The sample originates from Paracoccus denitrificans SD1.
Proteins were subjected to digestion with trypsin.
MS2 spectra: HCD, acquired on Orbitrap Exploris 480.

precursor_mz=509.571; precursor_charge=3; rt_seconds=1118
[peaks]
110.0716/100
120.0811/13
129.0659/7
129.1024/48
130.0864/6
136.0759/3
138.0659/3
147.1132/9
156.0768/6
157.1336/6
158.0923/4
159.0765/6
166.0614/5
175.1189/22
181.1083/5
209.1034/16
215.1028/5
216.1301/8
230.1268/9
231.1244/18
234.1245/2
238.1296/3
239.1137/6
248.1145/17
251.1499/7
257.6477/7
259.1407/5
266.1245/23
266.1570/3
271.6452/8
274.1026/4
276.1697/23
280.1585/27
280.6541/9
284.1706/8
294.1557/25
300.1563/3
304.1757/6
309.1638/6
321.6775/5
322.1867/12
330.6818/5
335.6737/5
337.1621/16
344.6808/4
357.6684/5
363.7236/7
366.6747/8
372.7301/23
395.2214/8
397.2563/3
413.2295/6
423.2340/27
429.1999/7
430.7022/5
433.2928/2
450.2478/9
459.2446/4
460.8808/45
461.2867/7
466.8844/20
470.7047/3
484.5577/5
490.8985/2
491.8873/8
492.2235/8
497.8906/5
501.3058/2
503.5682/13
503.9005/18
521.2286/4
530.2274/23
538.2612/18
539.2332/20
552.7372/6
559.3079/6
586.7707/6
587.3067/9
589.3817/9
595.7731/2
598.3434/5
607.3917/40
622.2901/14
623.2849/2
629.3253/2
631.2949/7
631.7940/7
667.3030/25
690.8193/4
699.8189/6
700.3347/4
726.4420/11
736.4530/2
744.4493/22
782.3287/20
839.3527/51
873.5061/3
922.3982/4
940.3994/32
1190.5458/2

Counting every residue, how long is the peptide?
It has 14 residues.

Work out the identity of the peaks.
y1 = 175.12 | y2 = 276.17 | y3 = 423.23 | y4 = 538.26 | y5 = 667.30 | y6 = 782.33 | y7 = 839.35 | y8 = 940.40 | y8 2+ = 470.70 | y9 2+ = 539.23 | y10 = 1190.55 | y10 2+ = 595.77 | y11 2+ = 631.29 | y12 2+ = 699.82 | y12 3+ = 466.88 | b2 = 129.07 | b3 = 266.12 | b4 = 337.16 | b5 = 450.25 | b6 = 587.31 | b6 2+ = 294.16 | b7 2+ = 344.68 | b9 2+ = 430.70 | b11 2+ = 552.74 | y1-NH3 = 158.09 | y2-NH3 = 259.14 | y4-NH3 = 521.23 | y8-H2O = 922.40 | y9-H2O 2+ = 530.23 | y10-H2O 2+ = 586.77 | y11-H2O 2+ = 622.29 | y12-H2O 2+ = 690.82 | b3-H2O = 248.11 | b7-H2O 2+ = 335.67 | a3 = 238.13 | a6 = 559.31 | p-H2O 3+ = 503.57 | p-NH3 3+ = 503.90 | int(TG) = 159.08 | int(AH-CO) = 181.11 | int(AH) = 209.10 | int(HT) = 239.11 | int(LH) = 251.15 | int(TGD) = 274.10 | int(HAL) = 322.19 | int(HALH) = 459.24 | imm(H) = 110.07 | imm(F) = 120.08 | y11 2+ M+1 = 631.79

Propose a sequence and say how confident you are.
GAHALHTGDEDFTR
Confidence: 0.99
Further peaks fit a co-eluting peptide: FKHPLLHK, 2+, precursor 510.31. Ions: y1 = 147.11 | y2 = 284.17 | y3 = 397.26 | b3 = 413.23 | y5 = 607.39 | b6 = 736.45 | y6 = 744.45 | b7 = 873.51